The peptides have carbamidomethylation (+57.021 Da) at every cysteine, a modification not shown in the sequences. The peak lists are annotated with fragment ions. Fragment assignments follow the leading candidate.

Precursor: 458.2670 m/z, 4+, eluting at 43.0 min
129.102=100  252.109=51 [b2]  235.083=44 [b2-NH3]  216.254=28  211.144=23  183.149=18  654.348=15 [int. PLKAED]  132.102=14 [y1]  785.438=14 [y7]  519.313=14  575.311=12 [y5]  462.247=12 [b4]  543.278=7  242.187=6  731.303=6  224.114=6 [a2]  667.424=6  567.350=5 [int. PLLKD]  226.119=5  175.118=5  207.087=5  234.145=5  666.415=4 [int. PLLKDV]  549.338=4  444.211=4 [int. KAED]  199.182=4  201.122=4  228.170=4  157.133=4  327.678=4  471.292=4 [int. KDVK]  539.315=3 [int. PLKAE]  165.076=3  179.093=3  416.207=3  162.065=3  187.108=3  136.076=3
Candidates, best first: {"NHPLLKDVKPLKAEDL": "probable"}
Modified residues: none
Mass error: -1.2 ppm
Cleavages seen: 5 of 15
Measured neutral mass: 1829.039 Da

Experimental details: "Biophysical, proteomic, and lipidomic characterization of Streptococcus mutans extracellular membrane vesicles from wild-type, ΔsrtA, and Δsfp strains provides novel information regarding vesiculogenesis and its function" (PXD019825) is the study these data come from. Biological source: Streptococcus mutans serotype C. Sample details: material: cytoplasmic membrane; medium: Terleckyj defined medium; genotype: srtA deletion. Proteolysis: trypsin. Run on Q Exactive HF.